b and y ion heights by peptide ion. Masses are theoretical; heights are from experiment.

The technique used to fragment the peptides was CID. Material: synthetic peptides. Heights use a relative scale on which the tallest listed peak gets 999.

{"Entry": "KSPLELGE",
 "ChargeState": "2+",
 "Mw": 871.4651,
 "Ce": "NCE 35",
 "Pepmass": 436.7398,
 "msms": [[148.060, 270, "y(1)"], [205.082, 589, "y(2)"], [216.134, 160, "b(2)"], [313.187, 20, "b(3)"], [318.166, 739, "y(3)"], [334.703, 20, "b(6)^2+"], [363.213, 130, "b(7)^2+"], [426.271, 280, "b(4)"], [447.209, 180, "y(4)"], [555.314, 999, "b(5)"], [560.293, 50, "y(5)"], [657.345, 380, "y(6)"], [668.398, 979, "b(6)"], [725.419, 559, "b(7)"], [744.377, 20, "y(7)"]]}

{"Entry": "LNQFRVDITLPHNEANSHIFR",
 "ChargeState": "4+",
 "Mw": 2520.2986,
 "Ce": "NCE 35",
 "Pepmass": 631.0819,
 "msms": [[228.134, 20, "b(2)"], [286.669, 30, "y(4)^2+"], [322.187, 30, "y(2)"], [330.185, 30, "y(5)^2+"], [356.193, 20, "b(3)"], [363.181, 10, "y(9)^3+"], [379.719, 40, "b(6)^2+"], [387.206, 30, "y(6)^2+"], [408.867, 70, "y(10)^3+"], [422.725, 50, "y(7)^2+"], [435.271, 130, "y(3)"], [437.233, 30, "b(7)^2+"], [441.218, 310, "y(11)^3+"], [478.913, 80, "y(12)^3+"], [487.246, 30, "y(8)^2+"], [493.775, 20, "b(8)^2+"], [503.261, 40, "b(4)"], [512.595, 30, "y(13)^3+"], [516.948, 20, "b(13)^3+"], [544.298, 130, "b(9)^2+"], [550.290, 220, "y(14)^3+"], [559.962, 30, "b(14)^3+"], [572.330, 70, "y(4)"], [583.641, 130, "b(15)^3+"], [588.632, 60, "y(15)^3+"], [600.840, 70, "b(10)^2+"], [612.797, 180, "y(10)^2+"], [649.367, 20, "b(11)^2+"], [650.666, 10, "b(17)^3+"], [659.362, 110, "y(5)"], [661.323, 999, "y(11)^2+"], [673.689, 60, "y(17)^3+"], [696.352, 40, "b(18)^3+"], [717.865, 100, "y(12)^2+"], [722.712, 280, "y(18)^3+"], [734.047, 40, "b(19)^3+"], [758.431, 30, "b(6)"], [765.398, 539, "y(19)^3+"], [768.389, 150, "y(13)^2+"], [773.405, 50, "y(6)"], [774.918, 60, "b(13)^2+"], [783.070, 40, "b(20)^3+"], [803.412, 270, "y(20)^3+"], [824.931, 80, "y(14)^2+"], [839.439, 450, "b(14)^2+"], [844.442, 90, "y(7)"], [873.458, 140, "b(7)"], [874.958, 110, "b(15)^2+"], [882.445, 50, "y(15)^2+"], [931.979, 30, "y(16)^2+"], [973.485, 40, "y(8)"], [975.495, 40, "b(17)^2+"], [986.542, 30, "b(8)"], [1087.589, 120, "b(9)"], [1200.674, 80, "b(10)"]]}

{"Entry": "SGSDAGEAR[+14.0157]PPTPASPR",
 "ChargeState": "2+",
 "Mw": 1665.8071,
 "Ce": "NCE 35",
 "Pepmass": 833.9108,
 "msms": [[272.172, 20, "y(2)"], [359.204, 10, "y(3)"], [411.727, 50, "y(8)^2+"], [418.157, 10, "b(5)"], [496.785, 40, "y(9)^2+"], [527.294, 90, "y(5)"], [532.304, 649, "y(10)^2+"], [604.221, 30, "b(7)"], [625.336, 30, "y(12)^2+"], [628.341, 10, "y(6)"], [660.855, 999, "y(13)^2+"], [675.258, 40, "b(8)"], [698.329, 20, "b(15)^2+"], [718.368, 50, "y(14)^2+"], [725.394, 50, "y(7)"], [761.884, 30, "y(15)^2+"], [790.395, 50, "y(16)^2+"], [822.447, 639, "y(8)"], [845.375, 160, "b(9)"], [1063.601, 10, "y(10)"], [1140.528, 60, "b(12)"], [1308.618, 40, "b(14)"], [1395.650, 70, "b(15)"], [1492.703, 20, "b(16)"]]}

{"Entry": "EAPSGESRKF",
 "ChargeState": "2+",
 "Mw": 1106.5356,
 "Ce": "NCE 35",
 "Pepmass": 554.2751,
 "msms": [[294.181, 20, "y(2)"], [405.709, 20, "y(7)^2+"], [454.235, 999, "y(8)^2+"], [471.736, 40, "b(9)^2+"], [489.754, 160, "y(9)^2+"], [537.314, 110, "y(4)"], [571.236, 20, "b(6)"], [666.357, 20, "y(5)"], [723.378, 40, "y(6)"], [810.410, 30, "y(7)"], [814.369, 20, "b(8)"], [907.463, 40, "y(8)"]]}

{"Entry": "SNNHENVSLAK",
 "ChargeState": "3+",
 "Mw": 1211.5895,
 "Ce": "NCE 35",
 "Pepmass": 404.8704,
 "msms": [[147.113, 40, "y(1)"], [166.121, 10, "y(3)^2+"], [202.082, 110, "b(2)"], [209.637, 50, "y(4)^2+"], [218.150, 90, "y(2)"], [227.096, 30, "b(4)^2+"], [259.171, 50, "y(5)^2+"], [291.617, 40, "b(5)^2+"], [316.125, 20, "b(3)"], [331.234, 250, "y(3)"], [348.638, 100, "b(6)^2+"], [380.714, 110, "y(7)^2+"], [398.173, 529, "b(7)^2+"], [418.266, 979, "y(4)"], [441.689, 60, "b(8)^2+"], [449.243, 60, "y(8)^2+"], [453.184, 40, "b(4)"], [498.231, 250, "b(9)^2+"], [506.265, 999, "y(9)^2+"], [517.334, 140, "y(5)"], [533.749, 50, "b(10)^2+"], [563.286, 250, "y(10)^2+"], [582.227, 20, "b(5)"], [631.377, 40, "y(6)"], [696.270, 80, "b(6)"], [760.420, 10, "y(7)"], [795.338, 20, "b(7)"]]}

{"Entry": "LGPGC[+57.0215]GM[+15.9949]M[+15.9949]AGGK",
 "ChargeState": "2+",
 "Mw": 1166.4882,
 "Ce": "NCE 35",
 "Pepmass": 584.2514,
 "msms": [[204.134, 10, "y(2)"], [261.156, 10, "y(3)"], [325.187, 10, "b(4)"], [332.193, 20, "y(4)"], [479.228, 20, "y(5)"], [485.218, 30, "b(5)"], [499.199, 999, "y(10)^2+"], [527.709, 250, "y(11)^2+"], [542.239, 20, "b(6)"], [683.285, 60, "y(7)"], [836.310, 20, "b(8)"], [843.316, 30, "y(8)"], [900.337, 40, "y(9)"], [907.347, 20, "b(9)"], [964.369, 20, "b(10)"], [997.390, 20, "y(10)"], [1021.390, 20, "b(11)"]]}

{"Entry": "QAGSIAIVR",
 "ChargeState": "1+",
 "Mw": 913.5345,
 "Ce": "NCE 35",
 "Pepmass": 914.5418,
 "msms": [[257.124, 81, "b(3)"], [274.187, 189, "y(2)"], [344.156, 162, "b(4)"], [387.271, 108, "y(3)"], [457.241, 162, "b(5)"], [458.309, 432, "y(4)"], [528.278, 729, "b(6)"], [571.393, 405, "y(5)"], [641.362, 459, "b(7)"], [658.425, 351, "y(6)"], [715.446, 864, "y(7)"], [740.430, 999, "b(8)"], [786.483, 243, "y(8)"]]}

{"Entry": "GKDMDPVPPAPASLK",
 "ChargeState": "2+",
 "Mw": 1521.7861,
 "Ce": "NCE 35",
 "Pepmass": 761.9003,
 "msms": [[301.151, 30, "b(3)"], [432.191, 40, "b(4)"], [515.319, 100, "y(5)"], [547.218, 549, "b(5)"], [586.356, 10, "y(6)"], [683.409, 40, "y(7)"], [688.848, 30, "b(14)^2+"], [743.339, 659, "b(7)"], [780.461, 909, "y(8)"], [840.392, 20, "b(8)"], [879.530, 30, "y(9)"], [976.583, 999, "y(10)"], [1008.482, 100, "b(10)"], [1091.609, 110, "y(11)"], [1176.572, 10, "b(12)"], [1222.650, 50, "y(12)"], [1263.604, 10, "b(13)"], [1337.677, 60, "y(13)"], [1376.688, 40, "b(14)"]]}

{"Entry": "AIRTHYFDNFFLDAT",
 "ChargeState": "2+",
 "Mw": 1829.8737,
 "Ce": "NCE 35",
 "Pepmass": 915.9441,
 "msms": [[341.230, 10, "b(3)"], [419.214, 10, "y(4)"], [559.773, 40, "b(9)^2+"], [566.282, 20, "y(5)"], [579.336, 60, "b(5)"], [633.307, 170, "b(10)^2+"], [706.841, 280, "b(11)^2+"], [713.350, 10, "y(6)"], [742.399, 110, "b(6)"], [763.383, 260, "b(12)^2+"], [820.896, 999, "b(13)^2+"], [823.884, 20, "y(13)^2+"], [827.393, 30, "y(7)"], [856.415, 699, "b(14)^2+"], [880.426, 20, "y(14)^2+"], [889.468, 90, "b(7)"], [1004.495, 120, "b(8)"], [1089.489, 20, "y(9)"], [1118.538, 50, "b(9)"], [1252.552, 20, "y(10)"], [1265.606, 110, "b(10)"], [1412.675, 70, "b(11)"], [1490.659, 10, "y(12)"], [1525.759, 20, "b(12)"]]}

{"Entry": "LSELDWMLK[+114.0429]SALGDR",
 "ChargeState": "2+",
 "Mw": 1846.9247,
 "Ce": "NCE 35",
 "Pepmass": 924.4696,
 "msms": [[290.146, 60, "y(2)"], [330.166, 40, "b(3)"], [347.167, 260, "y(3)"], [443.250, 40, "b(4)"], [460.251, 220, "y(4)"], [487.275, 20, "y(8)^2+"], [531.289, 180, "y(5)"], [552.795, 20, "y(9)^2+"], [558.277, 110, "b(5)"], [615.813, 30, "b(9)^2+"], [618.321, 999, "y(6)"], [645.835, 70, "y(10)^2+"], [659.329, 40, "b(10)^2+"], [694.848, 10, "b(11)^2+"], [703.348, 50, "y(11)^2+"], [744.356, 140, "b(6)"], [759.890, 130, "y(12)^2+"], [779.900, 20, "b(13)^2+"], [824.412, 60, "y(13)^2+"], [837.414, 20, "b(14)^2+"], [860.458, 639, "y(7)"], [867.928, 440, "y(14)^2+"], [875.397, 230, "b(7)"], [973.543, 400, "y(8)"], [988.481, 150, "b(8)"], [1104.583, 350, "y(9)"], [1230.619, 380, "b(9)"], [1290.662, 360, "y(10)"], [1317.651, 160, "b(10)"], [1388.688, 100, "b(11)"], [1405.689, 170, "y(11)"], [1501.772, 240, "b(12)"], [1518.773, 10, "y(12)"], [1558.793, 30, "b(13)"], [1647.816, 10, "y(13)"], [1673.820, 60, "b(14)"]]}

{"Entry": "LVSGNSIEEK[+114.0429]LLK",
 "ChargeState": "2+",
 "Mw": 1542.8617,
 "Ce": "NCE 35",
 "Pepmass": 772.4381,
 "msms": [[260.197, 20, "y(2)"], [300.192, 30, "b(3)"], [357.213, 10, "b(4)"], [373.281, 90, "y(3)"], [437.256, 10, "y(6)^2+"], [471.256, 30, "b(5)"], [493.798, 10, "y(7)^2+"], [537.314, 30, "y(8)^2+"], [558.288, 20, "b(6)"], [586.301, 20, "b(10)^2+"], [594.335, 40, "y(9)^2+"], [615.419, 100, "y(4)"], [622.846, 120, "y(10)^2+"], [642.843, 40, "b(11)^2+"], [666.362, 999, "y(11)^2+"], [671.372, 60, "b(7)"], [699.385, 60, "b(12)^2+"], [715.896, 300, "y(12)^2+"], [744.461, 210, "y(5)"], [800.415, 30, "b(8)"], [873.504, 320, "y(6)"], [929.457, 30, "b(9)"], [986.588, 140, "y(7)"], [1073.620, 170, "y(8)"], [1171.595, 30, "b(10)"], [1187.663, 60, "y(9)"], [1244.684, 50, "y(10)"], [1284.679, 60, "b(11)"], [1331.717, 190, "y(11)"], [1397.763, 80, "b(12)"]]}

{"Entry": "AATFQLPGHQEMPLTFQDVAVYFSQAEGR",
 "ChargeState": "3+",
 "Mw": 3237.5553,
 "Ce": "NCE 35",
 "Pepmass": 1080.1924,
 "msms": [[361.183, 30, "y(3)"], [391.198, 10, "b(4)"], [432.220, 70, "y(4)"], [560.279, 80, "y(5)"], [613.812, 10, "y(11)^2+"], [632.340, 60, "b(6)"], [647.311, 320, "y(6)"], [735.355, 20, "y(13)^2+"], [761.380, 30, "b(14)^2+"], [794.379, 490, "y(7)"], [808.889, 10, "y(14)^2+"], [811.903, 80, "b(15)^2+"], [885.438, 30, "b(16)^2+"], [923.473, 20, "b(9)"], [949.467, 90, "b(17)^2+"], [957.442, 999, "y(8)"], [964.481, 450, "y(17)^2+"], [1006.980, 170, "b(18)^2+"], [1030.001, 80, "y(18)^2+"], [1056.511, 929, "y(9)"], [1092.033, 60, "b(20)^2+"], [1127.548, 529, "y(10)"], [1141.567, 839, "b(21)^2+"], [1158.552, 30, "y(20)^2+"], [1180.575, 80, "b(11)"], [1223.099, 509, "b(22)^2+"], [1226.616, 110, "y(11)"], [1296.633, 350, "b(23)^2+"], [1304.118, 310, "y(23)^2+"], [1311.615, 430, "b(12)"], [1340.149, 60, "b(24)^2+"], [1341.643, 150, "y(12)"], [1404.178, 220, "b(25)^2+"], [1424.690, 10, "y(25)^2+"], [1439.697, 200, "b(26)^2+"], [1469.702, 90, "y(13)"], [1504.218, 470, "b(27)^2+"], [1521.752, 80, "b(14)"], [1532.729, 60, "b(28)^2+"], [1616.770, 50, "y(14)"], [1622.800, 50, "b(15)"], [1717.818, 30, "y(15)"], [1769.868, 20, "b(16)"], [1927.955, 10, "y(17)"]]}

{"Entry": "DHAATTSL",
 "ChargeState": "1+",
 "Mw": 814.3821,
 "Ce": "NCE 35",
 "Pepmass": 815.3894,
 "msms": [[253.093, 60, "b(2)"], [320.182, 20, "y(3)"], [324.130, 290, "b(3)"], [395.167, 440, "b(4)"], [492.266, 40, "y(5)"], [496.215, 450, "b(5)"], [563.304, 110, "y(6)"], [597.263, 869, "b(6)"], [684.295, 999, "b(7)"], [700.362, 270, "y(7)"]]}

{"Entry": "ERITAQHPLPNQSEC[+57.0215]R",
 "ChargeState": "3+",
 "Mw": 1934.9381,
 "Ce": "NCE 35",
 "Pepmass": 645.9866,
 "msms": [[335.150, 70, "y(2)"], [340.145, 20, "y(5)^2+"], [397.167, 20, "y(6)^2+"], [418.722, 270, "b(7)^2+"], [445.693, 280, "y(7)^2+"], [464.192, 10, "y(3)"], [467.249, 160, "b(8)^2+"], [500.283, 20, "b(4)"], [502.235, 20, "y(8)^2+"], [523.791, 559, "b(9)^2+"], [551.224, 330, "y(4)"], [571.320, 30, "b(5)"], [572.317, 30, "b(10)^2+"], [619.291, 60, "y(10)^2+"], [629.339, 70, "b(11)^2+"], [679.283, 30, "y(5)"], [693.368, 20, "b(12)^2+"], [699.378, 250, "b(6)"], [736.884, 20, "b(13)^2+"], [769.362, 20, "y(13)^2+"], [793.326, 50, "y(6)"], [801.405, 70, "b(14)^2+"], [825.904, 40, "y(14)^2+"], [836.437, 480, "b(7)"], [881.420, 20, "b(15)^2+"], [890.378, 999, "y(7)"], [1003.463, 40, "y(8)"], [1046.574, 60, "b(9)"], [1100.515, 180, "y(9)"]]}